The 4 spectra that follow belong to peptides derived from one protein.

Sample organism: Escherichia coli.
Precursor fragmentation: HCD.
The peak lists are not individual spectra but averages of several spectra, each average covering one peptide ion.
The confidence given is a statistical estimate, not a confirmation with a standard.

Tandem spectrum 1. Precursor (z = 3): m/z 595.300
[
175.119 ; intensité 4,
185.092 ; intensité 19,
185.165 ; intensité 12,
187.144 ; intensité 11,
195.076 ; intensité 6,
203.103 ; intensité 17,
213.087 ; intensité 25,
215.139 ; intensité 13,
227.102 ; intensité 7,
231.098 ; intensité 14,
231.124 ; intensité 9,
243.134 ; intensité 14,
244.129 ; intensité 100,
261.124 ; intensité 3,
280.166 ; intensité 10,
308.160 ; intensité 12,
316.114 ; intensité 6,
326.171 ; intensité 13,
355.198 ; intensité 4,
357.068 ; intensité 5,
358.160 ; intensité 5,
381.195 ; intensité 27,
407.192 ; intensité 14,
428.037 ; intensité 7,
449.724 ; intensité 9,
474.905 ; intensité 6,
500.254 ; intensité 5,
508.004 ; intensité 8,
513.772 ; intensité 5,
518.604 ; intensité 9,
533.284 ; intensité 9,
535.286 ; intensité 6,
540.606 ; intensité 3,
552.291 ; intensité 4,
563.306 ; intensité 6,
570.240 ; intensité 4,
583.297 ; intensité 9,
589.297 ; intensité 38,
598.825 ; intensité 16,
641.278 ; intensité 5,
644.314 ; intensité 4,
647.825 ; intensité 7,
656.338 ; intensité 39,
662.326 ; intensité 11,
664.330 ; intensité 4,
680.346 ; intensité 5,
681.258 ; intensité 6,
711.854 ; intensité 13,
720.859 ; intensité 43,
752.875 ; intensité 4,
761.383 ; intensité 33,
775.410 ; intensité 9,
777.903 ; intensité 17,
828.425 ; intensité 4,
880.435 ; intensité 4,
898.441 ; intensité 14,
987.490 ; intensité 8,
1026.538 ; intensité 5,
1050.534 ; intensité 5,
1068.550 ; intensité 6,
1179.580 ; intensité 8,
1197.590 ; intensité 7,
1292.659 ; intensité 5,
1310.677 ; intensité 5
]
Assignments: 244.129 = y2; 720.859 = y12 2+; 656.338 = y11 2+; 589.297 = p-H2O 3+; 761.383 = y6; 381.195 = y6 2+; 213.087 = b2-H2O; 203.103 = a2; 598.825 = y10 2+; 231.098 = b2; 407.192 = y3; 243.134 = internal LE; 898.441 = y7; 215.139 = internal TL; 711.854 = y12-H2O 2+; 326.171 = b3-H2O; 187.144 = internal TL-CO; 518.604 = y13 3+; 449.724 = y7 2+; 647.825 = y11-NH3 2+; 227.102 = y2-NH3; 535.286 = y4; 563.306 = y9 2+; 316.114 = internal EDA; 641.278 = b6-H2O; 513.772 = y8 2+; 1026.538 = y8; 358.160 = internal LED; 680.346 = b12-H2O 2+; 355.198 = internal PEK; 570.240 = b5-H2O; 880.435 = y7-H2O; 664.330 = y5; 552.291 = y14 3+; 261.124 = internal YP
Shortlist:
1) ETLEDAVKHPEKYPQ (99%)

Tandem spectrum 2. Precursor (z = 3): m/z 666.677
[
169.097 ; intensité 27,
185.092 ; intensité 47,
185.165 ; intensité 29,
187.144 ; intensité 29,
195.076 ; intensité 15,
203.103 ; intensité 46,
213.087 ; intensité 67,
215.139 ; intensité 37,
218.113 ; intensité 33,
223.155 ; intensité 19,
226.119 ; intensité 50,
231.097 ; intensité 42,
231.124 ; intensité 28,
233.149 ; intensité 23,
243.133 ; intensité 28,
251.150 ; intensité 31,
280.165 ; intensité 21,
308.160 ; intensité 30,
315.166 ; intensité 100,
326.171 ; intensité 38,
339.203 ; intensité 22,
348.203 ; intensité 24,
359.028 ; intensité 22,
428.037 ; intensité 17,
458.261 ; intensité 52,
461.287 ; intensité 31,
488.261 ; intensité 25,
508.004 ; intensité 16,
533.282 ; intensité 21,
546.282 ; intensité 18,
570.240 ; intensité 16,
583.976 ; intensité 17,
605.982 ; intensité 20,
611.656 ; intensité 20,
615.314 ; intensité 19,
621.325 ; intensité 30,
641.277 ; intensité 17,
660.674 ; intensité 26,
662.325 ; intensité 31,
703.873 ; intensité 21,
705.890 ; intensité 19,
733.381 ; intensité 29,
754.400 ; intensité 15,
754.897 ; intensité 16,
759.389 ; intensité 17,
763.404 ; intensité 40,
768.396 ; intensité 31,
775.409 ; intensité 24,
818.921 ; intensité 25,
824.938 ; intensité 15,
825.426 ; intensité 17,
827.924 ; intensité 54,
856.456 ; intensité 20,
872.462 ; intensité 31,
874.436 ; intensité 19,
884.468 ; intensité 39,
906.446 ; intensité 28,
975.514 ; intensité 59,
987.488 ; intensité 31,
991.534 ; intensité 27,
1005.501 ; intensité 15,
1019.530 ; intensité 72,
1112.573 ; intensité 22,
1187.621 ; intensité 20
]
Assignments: 213.087 = b2-H2O; 975.514 = y8; 827.924 = y14 2+; 458.261 = y4; 203.103 = a2; 231.097 = b2; 763.404 = y13 2+; 884.468 = y15 2+; 326.171 = b3-H2O; 215.139 = y2-H2O; 621.325 = y5; 660.674 = p-H2O 3+; 818.921 = y14-H2O 2+; 488.261 = y8 2+; 233.149 = y2; 1112.573 = y9; 339.203 = internal PQL; 874.436 = b15-H2O 2+; 615.314 = internal PEKYP; 705.890 = y12 2+; 641.277 = b6-H2O; 570.240 = b5-H2O; 754.897 = y13-NH3 2+; 754.400 = y13-H2O 2+; 1005.501 = b9-H2O
Shortlist:
1) ETLEDAVKHPEKYPQLT (99%)

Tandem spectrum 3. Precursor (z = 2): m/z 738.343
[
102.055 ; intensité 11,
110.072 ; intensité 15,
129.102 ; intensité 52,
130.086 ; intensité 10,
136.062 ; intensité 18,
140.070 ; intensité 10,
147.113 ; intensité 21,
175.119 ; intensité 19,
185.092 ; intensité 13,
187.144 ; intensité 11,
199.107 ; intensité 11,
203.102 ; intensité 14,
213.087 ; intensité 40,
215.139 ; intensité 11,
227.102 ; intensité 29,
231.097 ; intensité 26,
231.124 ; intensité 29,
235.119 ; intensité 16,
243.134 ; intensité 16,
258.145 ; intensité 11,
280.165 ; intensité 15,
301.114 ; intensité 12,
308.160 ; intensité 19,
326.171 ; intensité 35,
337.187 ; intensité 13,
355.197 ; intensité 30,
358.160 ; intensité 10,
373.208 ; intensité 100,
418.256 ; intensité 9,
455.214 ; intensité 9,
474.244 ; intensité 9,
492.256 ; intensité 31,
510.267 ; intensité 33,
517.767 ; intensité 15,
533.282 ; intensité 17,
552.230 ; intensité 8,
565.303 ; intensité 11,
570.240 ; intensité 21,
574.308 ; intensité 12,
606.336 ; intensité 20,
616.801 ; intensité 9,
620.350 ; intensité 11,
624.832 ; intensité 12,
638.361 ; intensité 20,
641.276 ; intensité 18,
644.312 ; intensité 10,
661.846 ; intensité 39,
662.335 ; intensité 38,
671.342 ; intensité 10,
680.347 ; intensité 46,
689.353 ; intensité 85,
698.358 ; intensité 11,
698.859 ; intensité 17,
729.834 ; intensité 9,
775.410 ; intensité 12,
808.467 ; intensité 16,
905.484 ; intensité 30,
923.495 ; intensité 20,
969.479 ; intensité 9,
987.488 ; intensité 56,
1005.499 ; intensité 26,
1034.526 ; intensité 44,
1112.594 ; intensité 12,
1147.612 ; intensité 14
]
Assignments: 373.208 = y3; 689.353 = p-H3PO4 2+; 129.102 = y1-H2O; 1034.526 = y9-H2O; 213.087 = b2-H3PO4; 326.171 = b3-H3PO4; 510.267 = y4; 492.256 = y4-H2O; 355.197 = y3-H2O; 905.484 = y8-H2O; 227.102 = internal PE; 1005.499 = b9-H3PO4; 570.240 = b5-H3PO4; 147.113 = y1; 923.495 = y8; 638.361 = y5; 641.276 = b6-H3PO4; 243.134 = internal LE; 808.467 = y7; 235.119 = internal HP; 110.072 = immonium H; 517.767 = y9-H2O 2+; 1147.612 = y10-H2O; 574.308 = y10-H2O 2+; 624.832 = y11-H3PO4 2+; 620.350 = y5-H2O; 102.055 = a1; 258.145 = y2-H2O; 199.107 = internal PE-CO; 215.139 = internal LE-CO; 358.160 = internal LED; 130.086 = y1-NH3; 455.214 = b4-H3PO4; 729.834 = p-NH3 2+
Shortlist:
1) ET[+79.9663]LEDAVKHPEK (99%)

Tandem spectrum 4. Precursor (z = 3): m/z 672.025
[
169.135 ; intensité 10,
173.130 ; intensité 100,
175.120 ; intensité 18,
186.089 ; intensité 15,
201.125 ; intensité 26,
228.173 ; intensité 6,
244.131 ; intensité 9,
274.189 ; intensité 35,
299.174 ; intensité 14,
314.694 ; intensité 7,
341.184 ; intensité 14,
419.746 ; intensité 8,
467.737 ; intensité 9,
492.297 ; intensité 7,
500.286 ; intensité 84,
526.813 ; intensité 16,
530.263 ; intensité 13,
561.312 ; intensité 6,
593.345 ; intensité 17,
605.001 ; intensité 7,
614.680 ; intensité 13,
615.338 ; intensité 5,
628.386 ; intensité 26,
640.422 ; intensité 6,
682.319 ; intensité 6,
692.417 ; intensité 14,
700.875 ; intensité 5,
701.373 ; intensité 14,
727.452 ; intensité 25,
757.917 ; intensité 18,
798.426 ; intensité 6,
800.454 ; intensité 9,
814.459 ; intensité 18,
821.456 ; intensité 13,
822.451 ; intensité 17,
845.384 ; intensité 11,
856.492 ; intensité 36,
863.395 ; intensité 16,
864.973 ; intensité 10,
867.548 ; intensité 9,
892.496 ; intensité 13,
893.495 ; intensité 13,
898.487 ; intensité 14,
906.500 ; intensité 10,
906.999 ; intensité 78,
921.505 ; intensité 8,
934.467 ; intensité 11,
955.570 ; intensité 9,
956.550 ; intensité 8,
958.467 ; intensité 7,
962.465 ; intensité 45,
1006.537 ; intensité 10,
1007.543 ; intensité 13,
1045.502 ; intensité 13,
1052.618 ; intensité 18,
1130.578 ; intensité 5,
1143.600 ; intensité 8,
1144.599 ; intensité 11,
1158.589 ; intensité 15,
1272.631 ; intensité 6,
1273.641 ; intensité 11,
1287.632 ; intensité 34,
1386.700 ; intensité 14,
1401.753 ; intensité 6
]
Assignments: 500.286 = y4; 962.465 = b8; 856.492 = y7; 274.189 = y2; 1287.632 = b11; 628.386 = y5; 727.452 = y6; 1052.618 = y9; 175.120 = y1; 526.813 = y9 2+; 863.395 = b7; 1158.589 = b10; 1386.700 = b12; 530.263 = b9 2+; 1007.543 = p 2+; 614.680 = y15 3+; 934.467 = a8; 845.384 = b7-H2O; 864.973 = y14 2+; 955.570 = y8; 800.454 = y13 2+; 419.746 = y7-H2O 2+; 314.694 = y5 2+; 228.173 = internal VK; 1130.578 = a10
Shortlist:
1) GDIEYREVPVEVKPEVR (99%)

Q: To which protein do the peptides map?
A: Autonomous glycyl radical cofactor (grcA, P68066).

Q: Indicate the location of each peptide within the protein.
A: GDIEYREVPVEVKPEVR (50-66), ETLEDAVKHPEK (81-92), ETLEDAVKHPEKYPQ (81-95), ETLEDAVKHPEKYPQLT (81-97).

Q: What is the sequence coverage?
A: Residue count: 34 covered of 127 total (27%).